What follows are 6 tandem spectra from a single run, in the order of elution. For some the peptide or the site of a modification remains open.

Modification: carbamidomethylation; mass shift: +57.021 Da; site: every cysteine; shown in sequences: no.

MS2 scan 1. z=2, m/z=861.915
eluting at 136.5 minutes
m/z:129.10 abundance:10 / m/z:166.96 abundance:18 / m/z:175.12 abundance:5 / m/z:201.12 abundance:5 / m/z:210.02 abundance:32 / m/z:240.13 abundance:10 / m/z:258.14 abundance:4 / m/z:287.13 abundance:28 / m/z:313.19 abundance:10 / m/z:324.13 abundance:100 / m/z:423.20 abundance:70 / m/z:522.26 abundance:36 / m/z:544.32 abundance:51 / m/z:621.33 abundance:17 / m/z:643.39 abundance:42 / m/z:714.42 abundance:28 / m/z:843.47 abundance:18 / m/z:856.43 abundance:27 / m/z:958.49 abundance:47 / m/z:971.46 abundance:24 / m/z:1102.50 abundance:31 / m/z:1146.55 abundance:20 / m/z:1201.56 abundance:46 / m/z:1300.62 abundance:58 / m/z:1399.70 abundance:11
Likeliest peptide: DAHVVVMN[Deamidated]GVYGGTFR
Confidence: high, 98%
Could also be: none found
PTMs: deamidation on N8
Formula: C76H115N21O23S
Matched intensity: 49%
Fragment ions: 175.12 = y1 | 856.43 = y8 | 971.46 = y9 | 1102.50 = y10 | 1201.56 = y11 | 1399.70 = y13 | 324.13 = b3 | 423.20 = b4 | 522.26 = b5 | 621.33 = b6

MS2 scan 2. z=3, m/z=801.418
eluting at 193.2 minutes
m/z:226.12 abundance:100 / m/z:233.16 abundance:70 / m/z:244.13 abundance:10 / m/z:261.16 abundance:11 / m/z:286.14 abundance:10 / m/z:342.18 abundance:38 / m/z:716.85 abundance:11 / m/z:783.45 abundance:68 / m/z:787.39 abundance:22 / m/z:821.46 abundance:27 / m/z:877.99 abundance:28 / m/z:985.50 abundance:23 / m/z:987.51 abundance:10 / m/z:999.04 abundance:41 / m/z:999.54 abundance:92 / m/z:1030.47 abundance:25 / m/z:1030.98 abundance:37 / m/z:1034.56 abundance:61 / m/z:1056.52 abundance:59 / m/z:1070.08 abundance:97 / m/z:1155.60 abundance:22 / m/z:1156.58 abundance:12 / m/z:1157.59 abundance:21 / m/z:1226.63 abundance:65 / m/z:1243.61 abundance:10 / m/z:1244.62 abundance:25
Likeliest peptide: ATALAFAQSGASVAVADISTDHGLK with an M+1 precursor
Confidence: fairly high, 90%
Could also be: none found
PTMs: none
Formula: C104H169N29O36
Matched intensity: 33%
Fragment ions: 985.50 = y9 | 1056.52 = y10 | 1155.60 = y11 | 1226.63 = y12 | 987.51 = y20++ | 244.13 = b3 | 1156.58 = y24-H2O++ | 226.12 = b3-H2O | 1157.59 = b13-H2O | 286.14 = internal VAD

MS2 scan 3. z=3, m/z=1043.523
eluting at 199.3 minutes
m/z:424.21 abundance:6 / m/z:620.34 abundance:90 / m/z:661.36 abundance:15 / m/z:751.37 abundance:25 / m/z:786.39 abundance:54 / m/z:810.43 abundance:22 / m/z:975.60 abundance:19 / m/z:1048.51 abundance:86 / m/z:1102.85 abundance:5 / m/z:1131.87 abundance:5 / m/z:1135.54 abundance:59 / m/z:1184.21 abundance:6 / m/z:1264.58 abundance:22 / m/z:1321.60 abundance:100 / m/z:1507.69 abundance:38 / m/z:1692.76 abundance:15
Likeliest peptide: IIHKLEAGICWINAWGESPAEMPVGGYK with an M+2 precursor
Confidence: fairly high, 90%
Could also be: none found
PTMs: only the fixed ones
Formula: C143H216N36O39S2
Matched intensity: 88%
Fragment ions: 424.21 = y4 | 620.34 = y6 | 751.37 = y7 | 1048.51 = y10 | 1135.54 = y11 | 1264.58 = y12 | 1321.60 = y13 | 1507.69 = y14 | 1692.76 = y16 | 975.60 = b9 | 661.36 = b11++ | 810.43 = b14++

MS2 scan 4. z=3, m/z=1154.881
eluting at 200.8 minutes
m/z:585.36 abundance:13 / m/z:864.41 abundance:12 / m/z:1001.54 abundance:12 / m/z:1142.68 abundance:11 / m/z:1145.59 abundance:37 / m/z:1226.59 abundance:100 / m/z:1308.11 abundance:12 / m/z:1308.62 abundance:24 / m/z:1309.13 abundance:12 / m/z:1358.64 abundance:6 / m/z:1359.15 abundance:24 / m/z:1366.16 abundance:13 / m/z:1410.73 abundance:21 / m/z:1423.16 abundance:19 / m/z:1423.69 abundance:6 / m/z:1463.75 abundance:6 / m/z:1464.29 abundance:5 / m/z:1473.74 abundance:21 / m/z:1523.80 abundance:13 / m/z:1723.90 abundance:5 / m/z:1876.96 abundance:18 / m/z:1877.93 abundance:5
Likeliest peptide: ELTCIETYPADEYPVSVFMAGSPGAGKTEVSR with an M+1 precursor
Confidence: low, 60%
Could also be: something else (low, 40%)
Fragment ions: 1001.54 = y10 | 1145.59 = y12 | 1876.96 = y19 | 1226.59 = y24++ | 1358.64 = y26++ | 1423.16 = y27++ | 1359.15 = y26++ 13C

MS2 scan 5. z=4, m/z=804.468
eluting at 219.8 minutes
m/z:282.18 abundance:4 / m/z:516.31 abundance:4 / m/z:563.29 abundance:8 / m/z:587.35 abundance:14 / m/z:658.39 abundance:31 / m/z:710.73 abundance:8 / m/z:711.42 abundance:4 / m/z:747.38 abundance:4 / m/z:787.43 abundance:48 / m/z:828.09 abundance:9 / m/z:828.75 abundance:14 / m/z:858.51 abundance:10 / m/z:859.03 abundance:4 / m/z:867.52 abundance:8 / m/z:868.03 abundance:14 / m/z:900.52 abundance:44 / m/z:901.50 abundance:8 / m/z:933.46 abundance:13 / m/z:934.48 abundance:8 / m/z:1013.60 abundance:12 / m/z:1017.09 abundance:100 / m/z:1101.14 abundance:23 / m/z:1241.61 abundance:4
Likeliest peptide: IADALVAAKRPLVVAGTSLADPALIEAAANIAK with an M+1 precursor
Confidence: fairly high, 90%
Could also be: none found
PTMs: none
Formula: C144H249N39O43
Matched intensity: 79%
Fragment ions: 516.31 = y5 | 587.35 = y6 | 658.39 = y7 | 787.43 = y8 | 900.52 = y9 | 1013.60 = y10 | 867.52 = b18++ | 1017.09 = b21++ | 1101.14 = b23++ | 858.51 = b18-H2O++ | 282.18 = internal PAL | 868.03 = b18++ 13C

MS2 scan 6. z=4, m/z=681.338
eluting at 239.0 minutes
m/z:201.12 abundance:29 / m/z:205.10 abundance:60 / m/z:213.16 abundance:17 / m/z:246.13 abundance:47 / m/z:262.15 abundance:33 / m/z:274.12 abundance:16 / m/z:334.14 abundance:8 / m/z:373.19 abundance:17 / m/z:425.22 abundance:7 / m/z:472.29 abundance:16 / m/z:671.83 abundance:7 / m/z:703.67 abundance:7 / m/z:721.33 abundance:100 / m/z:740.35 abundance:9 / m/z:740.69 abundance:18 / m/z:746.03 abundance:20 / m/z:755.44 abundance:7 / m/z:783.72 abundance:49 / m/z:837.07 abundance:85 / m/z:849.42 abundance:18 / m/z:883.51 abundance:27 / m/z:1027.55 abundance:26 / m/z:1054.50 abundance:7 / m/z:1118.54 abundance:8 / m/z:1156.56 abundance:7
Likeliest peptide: VLCLQEDSADRVIEMLKGAMAESR with an M+1 precursor
Confidence: fairly high, 90%
Could also be: none found
PTMs: only the fixed ones
Formula: C112H193N33O39S3
Matched intensity: 65%
Fragment ions: 262.15 = y2 | 721.33 = y7 | 849.42 = y8 | 425.22 = y8++ | 1118.54 = y20++ | 746.03 = y20+++ | 783.72 = y21+++ | 837.07 = y22+++ | 213.16 = b2 | 373.19 = b3 | 246.13 = internal LC-CO | 274.12 = internal LC

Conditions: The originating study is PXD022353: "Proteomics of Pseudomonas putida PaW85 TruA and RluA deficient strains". This one is from Pseudomonas putida KT2440. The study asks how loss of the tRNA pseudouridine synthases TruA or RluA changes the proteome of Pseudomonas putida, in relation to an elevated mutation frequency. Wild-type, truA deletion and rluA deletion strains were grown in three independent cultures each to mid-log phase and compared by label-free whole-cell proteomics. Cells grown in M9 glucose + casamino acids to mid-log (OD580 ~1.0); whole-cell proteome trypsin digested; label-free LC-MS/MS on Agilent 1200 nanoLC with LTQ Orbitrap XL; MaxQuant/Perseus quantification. Sample conditions: strain: PaW85 (KT2440 isogenic); material: whole cells; genotype: truA deletion; medium: M9 glucose + casamino acids; time: mid-log phase. Digestion: trypsin. Which instrument? LTQ Orbitrap XL.